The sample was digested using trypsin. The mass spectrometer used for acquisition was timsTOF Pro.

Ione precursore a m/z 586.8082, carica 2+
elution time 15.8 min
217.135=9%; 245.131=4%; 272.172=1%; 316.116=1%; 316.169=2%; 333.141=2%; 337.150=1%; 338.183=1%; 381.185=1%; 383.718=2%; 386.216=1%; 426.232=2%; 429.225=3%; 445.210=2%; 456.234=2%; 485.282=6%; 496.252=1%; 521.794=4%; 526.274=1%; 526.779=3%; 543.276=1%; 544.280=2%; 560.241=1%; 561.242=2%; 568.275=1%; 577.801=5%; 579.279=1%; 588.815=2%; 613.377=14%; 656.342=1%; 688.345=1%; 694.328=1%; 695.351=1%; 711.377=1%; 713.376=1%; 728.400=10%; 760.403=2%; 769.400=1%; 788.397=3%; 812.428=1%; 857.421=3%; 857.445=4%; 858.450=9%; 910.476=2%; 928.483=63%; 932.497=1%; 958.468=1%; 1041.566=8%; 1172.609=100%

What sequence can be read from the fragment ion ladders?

Precursor record: m/z 586.8082 | charge 2+ | neutral mass 1171.602 Da.

y ions: C-terminus first, starting mass water plus a proton (19.018):
y2 272.172: +253.154 = a mass that would fit P + R
y3 386.216: +114.044 = N
y4 485.282: +99.066 = V
y5 613.377: +128.095 = K
y6 728.400: +115.023 = D
y7 857.445: +129.045 = E
y8 928.483: +71.038 = A
y9 1041.566: +113.083 = L/I
End of the y ladder to MH+: 131.04 = M

b ions in order from the N-terminus, measured from a proton (1.007):
b2 245.131: +244.124 = a mass that would fit F + P, or L/I + M
b3 316.169: +71.038 = A
b4 445.210: +129.041 = E
b5 560.241: +115.031 = D

So far the sequence reads MLAEDKVN<253.154>, with masses in place of the unread parts. Leu and Ile weigh the same, so both are written L.

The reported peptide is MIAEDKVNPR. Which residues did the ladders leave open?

The gap of 253.154 is PR, calculated 253.154.
Whole peptide: calculated 1171.602 Da, measured 1171.602.

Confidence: 99%
Peak labels: {"217.14": "a2", "245.13": "b2", "272.17": "y2", "316.12": "AED internal", "316.17": "b3", "386.22": "y3", "429.23": "y7 2+", "445.21": "b4", "456.23": "y8-NH3 2+", "485.28": "y4", "560.24": "b5", "577.80": "precursor-H2O 2+", "613.38": "y5", "711.38": "y6-NH3", "728.40": "y6", "769.40": "b7-H2O", "857.45": "y7", "910.48": "y8-H2O", "928.48": "y8", "1041.57": "y9", "1172.61": "precursor"}